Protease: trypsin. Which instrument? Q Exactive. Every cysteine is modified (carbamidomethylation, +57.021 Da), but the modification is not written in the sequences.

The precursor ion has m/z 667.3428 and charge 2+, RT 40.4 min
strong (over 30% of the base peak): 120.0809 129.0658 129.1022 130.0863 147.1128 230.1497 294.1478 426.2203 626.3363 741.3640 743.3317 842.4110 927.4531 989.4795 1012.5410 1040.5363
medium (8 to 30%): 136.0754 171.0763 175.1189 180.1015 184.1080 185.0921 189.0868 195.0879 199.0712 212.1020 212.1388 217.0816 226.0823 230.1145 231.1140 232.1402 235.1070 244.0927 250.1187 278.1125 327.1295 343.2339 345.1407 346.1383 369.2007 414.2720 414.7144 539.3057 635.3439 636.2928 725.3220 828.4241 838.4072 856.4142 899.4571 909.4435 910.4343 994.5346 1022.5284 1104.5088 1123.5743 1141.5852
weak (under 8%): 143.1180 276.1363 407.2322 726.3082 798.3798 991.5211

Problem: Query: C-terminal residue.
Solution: That is lysine (K).

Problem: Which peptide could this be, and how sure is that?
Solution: ENLDRDIALM(ox)K
How sure: 99%

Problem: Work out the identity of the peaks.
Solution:
129.1022,y1-H2O+
130.0863,y1-NH3+
147.1128,y1+
226.0823,b2-H2O+
230.1497,y2-CH4SO+
244.0927,b2+
276.1363,y2-H2O+
294.1478,y2+
343.2339,y3-CH4SO+
407.2322,y3+
414.2720,y4-CH4SO+
635.3439,prec-CH4SO++
725.3220,b6-H2O+
726.3082,b6-NH3+
743.3317,b6+
828.4241,a7+
838.4072,b7-H2O+
856.4142,b7+
899.4571,a8+
909.4435,b8-H2O+
910.4343,b8-NH3+
927.4531,b8+
1012.5410,a9+
1022.5284,b9-H2O+
1040.5363,b9+
1123.5743,b10-CH4SO+

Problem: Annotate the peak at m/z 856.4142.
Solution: The m/z 856.4142 peak is b7+, meaning the first 7 residues (ENLDRDI), charge 1+.

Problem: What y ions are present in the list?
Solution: y1, y2 and y3.

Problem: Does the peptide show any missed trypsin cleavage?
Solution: Cleavage was missed after R5, for a total of 1.

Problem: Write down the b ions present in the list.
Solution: b2, b6, b7, b8 and b9.